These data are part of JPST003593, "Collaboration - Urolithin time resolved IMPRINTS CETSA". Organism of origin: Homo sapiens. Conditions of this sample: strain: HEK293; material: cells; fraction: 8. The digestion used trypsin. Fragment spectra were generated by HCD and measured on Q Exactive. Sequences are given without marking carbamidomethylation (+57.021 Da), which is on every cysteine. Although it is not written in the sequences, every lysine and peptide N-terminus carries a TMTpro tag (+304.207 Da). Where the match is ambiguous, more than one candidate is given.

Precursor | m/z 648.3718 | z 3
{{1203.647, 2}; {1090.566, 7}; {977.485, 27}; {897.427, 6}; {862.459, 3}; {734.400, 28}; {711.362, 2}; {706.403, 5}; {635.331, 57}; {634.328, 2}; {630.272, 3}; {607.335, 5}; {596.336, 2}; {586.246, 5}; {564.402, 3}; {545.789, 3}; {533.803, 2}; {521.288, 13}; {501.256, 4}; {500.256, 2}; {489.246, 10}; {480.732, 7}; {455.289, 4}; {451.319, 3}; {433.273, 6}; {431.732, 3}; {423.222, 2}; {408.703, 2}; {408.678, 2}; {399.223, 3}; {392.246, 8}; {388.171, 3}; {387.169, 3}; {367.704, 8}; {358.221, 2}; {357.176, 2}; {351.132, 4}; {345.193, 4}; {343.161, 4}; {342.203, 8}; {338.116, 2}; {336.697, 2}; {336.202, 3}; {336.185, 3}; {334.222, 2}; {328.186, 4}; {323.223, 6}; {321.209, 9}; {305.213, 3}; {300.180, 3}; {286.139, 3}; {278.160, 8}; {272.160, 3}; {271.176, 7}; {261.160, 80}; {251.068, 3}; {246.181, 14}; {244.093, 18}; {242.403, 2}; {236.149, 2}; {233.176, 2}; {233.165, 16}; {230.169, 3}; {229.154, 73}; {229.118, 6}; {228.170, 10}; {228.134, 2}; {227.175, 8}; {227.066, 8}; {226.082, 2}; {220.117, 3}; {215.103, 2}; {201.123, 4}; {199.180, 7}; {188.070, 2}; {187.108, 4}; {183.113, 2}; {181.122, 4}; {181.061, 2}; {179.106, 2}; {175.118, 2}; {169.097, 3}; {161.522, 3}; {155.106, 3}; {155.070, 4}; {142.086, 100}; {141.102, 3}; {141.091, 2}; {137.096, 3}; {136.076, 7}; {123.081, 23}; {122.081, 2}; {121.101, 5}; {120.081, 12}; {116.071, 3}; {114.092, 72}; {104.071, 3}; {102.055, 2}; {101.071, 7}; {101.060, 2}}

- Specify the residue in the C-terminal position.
  Leucine or isoleucine (L/I).

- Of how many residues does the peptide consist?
  15 amino acid residues.

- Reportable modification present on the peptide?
  Nope.

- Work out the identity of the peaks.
  y2+ at 229.15, b1+ at 392.25, b2+ at 521.29, b3+ at 635.33, b4+ at 734.40, b5+ at 862.46, b6+ at 977.49, b7+ at 1090.57, b8+ at 1203.65, y1-H2O+ at 114.09, a3+ at 607.34, a4+ at 706.40, internal-DVA at 286.14, internal-LDV at 328.19, internal-DLL at 342.20, internal-ENV at 343.16, internal-QDL at 357.18, internal-LDVA at 399.22, internal-DLLL at 455.29, imm Q at 101.07, imm E at 102.06, intact tag at 305.21

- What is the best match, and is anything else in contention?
  SENVQDLLLLDVAPL - confident, 99%

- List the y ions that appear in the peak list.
  y2.

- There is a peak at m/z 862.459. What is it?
  The ion b5+ accounts for m/z 862.459: the first 5 residues (SENVQ), charge 1+.

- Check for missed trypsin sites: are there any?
  None.

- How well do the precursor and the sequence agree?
  Compared with the calculated m/z (648.3722), the error amounts to -0.6 ppm.